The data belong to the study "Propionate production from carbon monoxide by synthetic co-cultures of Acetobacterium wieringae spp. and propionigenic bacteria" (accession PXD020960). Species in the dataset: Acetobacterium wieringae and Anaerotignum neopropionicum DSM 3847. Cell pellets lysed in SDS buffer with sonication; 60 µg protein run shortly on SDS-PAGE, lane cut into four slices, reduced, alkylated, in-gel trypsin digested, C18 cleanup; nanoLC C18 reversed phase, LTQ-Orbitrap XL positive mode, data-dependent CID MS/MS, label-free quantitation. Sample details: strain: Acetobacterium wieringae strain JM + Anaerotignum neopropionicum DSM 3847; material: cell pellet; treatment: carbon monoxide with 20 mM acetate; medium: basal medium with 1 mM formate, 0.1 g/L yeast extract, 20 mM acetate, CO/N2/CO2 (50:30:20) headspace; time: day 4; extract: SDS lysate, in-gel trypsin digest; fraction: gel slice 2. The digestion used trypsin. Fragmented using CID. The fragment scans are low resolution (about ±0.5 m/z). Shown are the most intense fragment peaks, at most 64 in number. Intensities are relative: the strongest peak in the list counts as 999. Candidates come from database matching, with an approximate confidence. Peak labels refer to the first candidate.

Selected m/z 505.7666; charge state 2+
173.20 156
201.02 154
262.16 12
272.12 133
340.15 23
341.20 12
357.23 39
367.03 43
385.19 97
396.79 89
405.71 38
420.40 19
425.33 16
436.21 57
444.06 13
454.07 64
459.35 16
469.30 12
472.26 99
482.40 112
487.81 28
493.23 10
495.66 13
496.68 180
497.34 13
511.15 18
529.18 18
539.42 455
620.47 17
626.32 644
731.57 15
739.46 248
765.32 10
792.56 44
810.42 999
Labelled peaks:
- y4, 482.40
- y5, 539.42
- y6, 626.32
- y7, 739.46
- y8, 810.42
- y8^2, 405.71
- b2, 201.02
- b3, 272.12
- b4, 385.19
- b5, 472.26
- y8-18, 792.56
- y8-18^2, 396.79
- b4-18, 367.03
- a2, 173.20
- a4, 357.23
- p-18^2, 496.68
Match: TVALSGGYSR 0.99
Mods: none; Molecular formula: C43H71N13O15; Calculated mass: 1009.5193 Da; Explained intensity: 90%; Backbone bonds with an ion: 5 of 9; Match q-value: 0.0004; Order not fixed by the main ion series: T1-V2, G7-R10